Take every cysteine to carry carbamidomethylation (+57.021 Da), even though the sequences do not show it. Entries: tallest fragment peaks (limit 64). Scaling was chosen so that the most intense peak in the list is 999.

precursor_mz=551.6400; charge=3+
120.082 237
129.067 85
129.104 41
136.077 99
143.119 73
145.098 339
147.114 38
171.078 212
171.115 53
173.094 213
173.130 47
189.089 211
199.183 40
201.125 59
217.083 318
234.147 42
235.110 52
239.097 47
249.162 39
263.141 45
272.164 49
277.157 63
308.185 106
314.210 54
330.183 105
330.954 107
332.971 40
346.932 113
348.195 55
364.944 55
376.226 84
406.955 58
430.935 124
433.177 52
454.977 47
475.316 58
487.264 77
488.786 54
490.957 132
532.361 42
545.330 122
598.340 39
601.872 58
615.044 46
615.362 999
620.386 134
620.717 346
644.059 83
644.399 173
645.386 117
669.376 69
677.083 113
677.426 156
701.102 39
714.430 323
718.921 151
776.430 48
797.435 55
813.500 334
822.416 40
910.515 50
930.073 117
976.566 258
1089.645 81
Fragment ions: {"147.11": "y1 +K", "615.36": "y5", "308.19": "y5²⁺", "714.43": "y6 +V", "813.50": "y7 +V", "976.57": "y8 +Y", "488.79": "y8²⁺", "1089.65": "y9 +L", "545.33": "y9²⁺", "601.87": "y10²⁺ +I", "645.39": "y11²⁺ +S", "718.92": "y12²⁺ +F", "776.43": "y13²⁺ +D", "217.08": "b2 +TD", "129.10": "y1-H2O", "598.34": "y5-NH3", "433.18": "b4-H2O", "822.42": "b7-H2O", "189.09": "a2", "173.13": "internal SI-CO", "201.13": "internal SI", "235.11": "internal FS", "249.16": "internal LY-CO", "263.14": "internal YV", "277.16": "internal LY", "314.21": "internal SIL", "330.18": "internal FSI-H2O", "348.20": "internal FSI", "376.23": "internal LYV", "120.08": "imm(F)", "136.08": "imm(Y)"}
Top candidate: TDFSILYVVPSRQK
Certainty: almost certain
Elemental formula: C76H121N19O22
Monoisotopic mass: 1651.8934 Da
Matched intensity: 56%
Cleavages seen: 10 of 13
Protein match: Tomoregulin-1 (TMEFF1, Q8IYR6)
Residues: 313-326
Taxon: Homo sapiens
Observed mass: 1651.898 Da

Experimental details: The sample was prepared from Homo sapiens. Cleaved with trypsin. Dissociation method: HCD.